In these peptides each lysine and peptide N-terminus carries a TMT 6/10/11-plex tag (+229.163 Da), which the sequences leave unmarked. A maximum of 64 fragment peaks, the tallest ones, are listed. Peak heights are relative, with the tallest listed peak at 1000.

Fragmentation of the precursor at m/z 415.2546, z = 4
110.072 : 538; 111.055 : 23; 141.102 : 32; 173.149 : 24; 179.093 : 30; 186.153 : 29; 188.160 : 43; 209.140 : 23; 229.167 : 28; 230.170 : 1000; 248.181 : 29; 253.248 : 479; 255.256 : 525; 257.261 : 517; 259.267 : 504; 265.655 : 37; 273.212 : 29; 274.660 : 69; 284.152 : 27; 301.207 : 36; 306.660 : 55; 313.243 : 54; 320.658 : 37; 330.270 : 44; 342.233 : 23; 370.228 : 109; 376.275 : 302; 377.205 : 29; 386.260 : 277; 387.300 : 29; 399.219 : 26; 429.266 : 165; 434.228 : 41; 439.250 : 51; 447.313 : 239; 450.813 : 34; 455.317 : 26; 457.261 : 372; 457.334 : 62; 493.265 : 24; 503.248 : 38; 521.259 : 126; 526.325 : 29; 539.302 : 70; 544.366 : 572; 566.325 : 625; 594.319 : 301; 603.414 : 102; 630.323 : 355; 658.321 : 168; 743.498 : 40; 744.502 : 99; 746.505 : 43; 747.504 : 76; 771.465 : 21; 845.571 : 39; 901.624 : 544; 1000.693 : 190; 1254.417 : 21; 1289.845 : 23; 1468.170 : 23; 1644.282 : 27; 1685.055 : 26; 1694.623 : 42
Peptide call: M[Oxidation]GSHVKPAK
Confidence: firm
Other candidates: none
Modifications: oxidation on M1
Explained intensity: 52%
Bond coverage: 8 of 8
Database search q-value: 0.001
Protein match: VOC domain-containing protein (KIW84_075951, A0A9D4VV01)
Species: Pisum sativum
Neutral mass: 1656.989 Da
Explained peaks: {"110.072": "imm. H", "230.170": "whole tag", "320.658": "b4-H2O++", "370.228": "b2-CH4SO+", "376.275": "y1+", "377.205": "b1+", "434.228": "b2+", "447.313": "y2+", "457.261": "b3-CH4SO+", "493.265": "a3+", "503.248": "b3-H2O+", "521.259": "b3+", "544.366": "y3+", "594.319": "b4-CH4SO+", "630.323": "a4+", "658.321": "b4+", "901.624": "y4+", "1000.693": "y5+"}

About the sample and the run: The sample analysed here came from Lathyrus oleraceus subsp. oleraceus. Proteolytic enzyme: trypsin. The experiment used Q Exactive as its mass spectrometer.